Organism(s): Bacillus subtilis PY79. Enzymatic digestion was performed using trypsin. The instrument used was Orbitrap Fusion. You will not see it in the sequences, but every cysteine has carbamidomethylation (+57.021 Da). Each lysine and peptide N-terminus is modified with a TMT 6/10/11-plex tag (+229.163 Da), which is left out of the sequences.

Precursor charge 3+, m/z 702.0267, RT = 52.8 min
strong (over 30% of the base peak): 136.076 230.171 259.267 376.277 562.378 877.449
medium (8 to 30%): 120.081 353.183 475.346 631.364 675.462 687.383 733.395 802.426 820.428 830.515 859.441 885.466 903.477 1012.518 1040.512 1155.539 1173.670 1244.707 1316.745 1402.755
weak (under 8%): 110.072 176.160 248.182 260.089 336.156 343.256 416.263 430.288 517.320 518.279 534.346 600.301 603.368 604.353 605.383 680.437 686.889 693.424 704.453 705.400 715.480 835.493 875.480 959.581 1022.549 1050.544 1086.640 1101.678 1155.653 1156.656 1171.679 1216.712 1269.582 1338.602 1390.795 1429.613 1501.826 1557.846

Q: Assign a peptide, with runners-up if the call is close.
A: ISSSESGYDNCISVK [very strong, 99%]

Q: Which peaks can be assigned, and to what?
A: 562.378 [y3], 376.277 [y1], 877.449 [b7], 230.171 [intact tag], 136.076 [Imm-Y], 1155.539 [b9], 733.395 [b5], 675.462 [y4], 475.346 [y2], 820.428 [b6], 1040.512 [b8], 859.441 [b7-H2O], 1012.518 [a8], 343.256 [b1], 1429.613 [b11], 604.353 [b4], 1269.582 [b10], 705.400 [a5], 517.320 [b3], 835.493 [y5], 430.288 [b2]

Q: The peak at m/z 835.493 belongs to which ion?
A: The peak at m/z 835.493 is y5: the last 5 residues (CISVK), charge 1+.